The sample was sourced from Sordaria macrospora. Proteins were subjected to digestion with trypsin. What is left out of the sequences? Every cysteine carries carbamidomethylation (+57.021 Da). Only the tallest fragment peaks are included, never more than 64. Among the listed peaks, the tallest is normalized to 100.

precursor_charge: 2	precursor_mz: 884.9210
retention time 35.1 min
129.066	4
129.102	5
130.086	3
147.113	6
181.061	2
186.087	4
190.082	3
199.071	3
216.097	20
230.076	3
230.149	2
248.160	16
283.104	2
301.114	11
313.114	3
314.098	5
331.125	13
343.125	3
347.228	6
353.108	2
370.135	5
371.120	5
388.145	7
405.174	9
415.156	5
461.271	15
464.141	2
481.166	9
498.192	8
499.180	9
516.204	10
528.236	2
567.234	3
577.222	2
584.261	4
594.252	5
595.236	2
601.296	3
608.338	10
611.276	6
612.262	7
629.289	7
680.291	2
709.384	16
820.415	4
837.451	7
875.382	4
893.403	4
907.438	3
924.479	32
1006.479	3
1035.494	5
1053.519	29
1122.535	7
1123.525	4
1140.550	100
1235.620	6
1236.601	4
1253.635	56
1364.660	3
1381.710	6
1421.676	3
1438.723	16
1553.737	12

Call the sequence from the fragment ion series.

Since the precursor at m/z 884.9210 has charge 2+, its neutral mass is 1767.827 Da.

The y-ion series, read from the C-terminus, with a start of 19.018 (water plus a proton):
y1 147.113: +128.095 = K
y2 248.160: +101.047 = T
y3 347.228: +99.068 = V
y4 461.271: +114.043 = N
y5 608.338: +147.067 = F
y6 709.384: +101.046 = T
y7 837.451: +128.067 = Q
y8 924.479: +87.028 = S
y9 1053.519: +129.040 = E
y10 1140.550: +87.031 = S
y11 1253.635: +113.085 = L/I
y13 1438.723: +185.088 = a gap, perhaps A + N, or G + Q
y14 1553.737: +115.014 = a gap consistent with D
Gap between the last y ion and the whole peptide (MH+): 215.10 = a gap, perhaps N + T, or Q + S

b series | from N-terminus | start H+ (1.007):
b2 216.097: +215.090 = a gap, perhaps N + T, or Q + S
b3 331.125: +115.028 = a gap consistent with D
b4 388.145: +57.020 = G
b5 516.204: +128.059 = Q
b6 629.289: +113.085 = L/I

So far the sequence reads <gap 215.090><gap 115.028>GQLSESQTFNVTK, with masses in place of the unread parts. I and L are not distinguished.

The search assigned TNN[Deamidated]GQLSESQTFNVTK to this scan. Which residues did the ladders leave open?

215.090 Da is TN, whose residues add up to 215.091.
115.028 Da is N[Deamidated], whose residues add up to 115.027.
Its calculated mass is 1767.828 Da, and the precursor gives 1767.827.

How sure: 0.99
Fragment assignments: [(1140.550, "y10"), (1253.635, "y11"), (924.479, "y8"), (1053.519, "y9"), (216.097, "b2"), (709.384, "y6"), (248.160, "y2"), (1438.723, "y13"), (461.271, "y4"), (331.125, "b3"), (1553.737, "y14"), (301.114, "N[Deamidated]GQ internal"), (608.338, "y5"), (516.204, "b5"), (499.180, "b5-NH3"), (498.192, "b5-H2O"), (612.262, "b6-NH3"), (629.289, "b6"), (1122.535, "y10-H2O"), (388.145, "b4"), (837.451, "y7"), (1235.620, "y11-H2O"), (347.228, "y3"), (611.276, "b6-H2O"), (147.113, "y1"), (415.156, "NN[Deamidated]GQ internal"), (314.098, "b3-NH3"), (370.135, "b4-H2O"), (371.120, "b4-NH3"), (129.102, "y1-H2O"), (186.087, "GQ internal"), (1123.525, "y10-NH3"), (1236.601, "y11-NH3"), (820.415, "y7-NH3"), (230.076, "NN[Deamidated] internal"), (199.071, "b2-NH3"), (601.296, "a6"), (130.086, "y1-NH3"), (313.114, "b3-H2O"), (1364.660, "y12-NH3"), (1421.676, "y13-NH3"), (230.149, "y2-H2O")]